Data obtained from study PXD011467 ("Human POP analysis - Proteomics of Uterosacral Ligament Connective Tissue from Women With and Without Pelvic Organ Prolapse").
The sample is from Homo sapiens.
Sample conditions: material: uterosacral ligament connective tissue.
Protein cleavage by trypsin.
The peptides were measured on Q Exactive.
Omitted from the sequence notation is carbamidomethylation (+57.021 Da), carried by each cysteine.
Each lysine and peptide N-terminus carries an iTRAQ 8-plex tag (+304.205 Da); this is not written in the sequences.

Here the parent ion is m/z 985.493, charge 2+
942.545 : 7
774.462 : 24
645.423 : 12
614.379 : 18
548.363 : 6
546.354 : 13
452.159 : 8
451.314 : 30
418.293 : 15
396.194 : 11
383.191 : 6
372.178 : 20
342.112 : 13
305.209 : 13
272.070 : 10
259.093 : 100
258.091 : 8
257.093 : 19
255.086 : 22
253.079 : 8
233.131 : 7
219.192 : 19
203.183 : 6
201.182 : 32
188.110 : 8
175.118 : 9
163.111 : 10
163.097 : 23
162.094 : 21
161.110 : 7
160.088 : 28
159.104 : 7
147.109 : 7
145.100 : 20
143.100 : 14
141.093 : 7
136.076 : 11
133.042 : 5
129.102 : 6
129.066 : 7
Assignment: LQVEPAVDTSGVQCY
Match probability: 0.85
Lower-ranked matches: none
Bond coverage: 6 of 14 | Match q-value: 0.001 | Source protein: Filamin-A (FLNA, P21333) | Position in protein: 1247-1261 | Species: Homo sapiens
Assigned peaks: 342.11 y2+; 418.29 b1+; 546.35 b2+; 645.42 b3+; 774.46 b4+; 942.55 b6+; 452.16 y3-H2O+; 133.04 C(cam) immonium; 136.08 Y immonium